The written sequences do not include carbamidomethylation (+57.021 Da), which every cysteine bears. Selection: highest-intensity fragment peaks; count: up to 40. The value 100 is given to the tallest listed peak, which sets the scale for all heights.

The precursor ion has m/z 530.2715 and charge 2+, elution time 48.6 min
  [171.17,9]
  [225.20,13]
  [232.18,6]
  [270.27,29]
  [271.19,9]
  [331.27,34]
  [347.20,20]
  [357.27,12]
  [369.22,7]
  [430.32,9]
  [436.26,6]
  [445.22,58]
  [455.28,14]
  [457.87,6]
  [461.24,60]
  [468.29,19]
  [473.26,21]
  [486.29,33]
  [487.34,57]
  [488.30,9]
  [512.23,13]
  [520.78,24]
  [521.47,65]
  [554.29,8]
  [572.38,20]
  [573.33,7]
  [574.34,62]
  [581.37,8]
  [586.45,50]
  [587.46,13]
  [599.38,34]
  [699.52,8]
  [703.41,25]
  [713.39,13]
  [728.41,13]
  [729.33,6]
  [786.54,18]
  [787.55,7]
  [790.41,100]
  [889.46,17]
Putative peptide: GLVSEINN(deam)GR
Posterior probability: 0.98
Elemental formula: C43H74N14O17
Theoretical neutral mass: 1058.5356 Da
Precursor mass error: -6.8 ppm
Matched intensity: 61%
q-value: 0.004
Observed mass: 1058.528 Da
Assigned peaks: 171.17 [b2], 232.18 [y2], 270.27 [b3], 347.20 [y3], 357.27 [b4], 436.26 [y8-H2O^2], 445.22 [y8^2], 461.24 [y4], 468.29 [b5-H2O], 486.29 [b5], 521.47 [precursor-H2O^2], 574.34 [y5], 581.37 [b6-H2O], 599.38 [b6], 703.41 [y6], 713.39 [b7], 790.41 [y7], 889.46 [y8]

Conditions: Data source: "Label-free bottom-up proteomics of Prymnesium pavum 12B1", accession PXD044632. Origin (species): Prymnesium parvum. The sample: strain: 12B1; material: lyophilized cell pellet; extract: tryptic peptides (urea/SDS lysate). enzyme=trypsin. The instrument was Orbitrap Fusion, and the fragmentation method was CID. Fragments were measured at unit resolution, so match them within 0.5 m/z.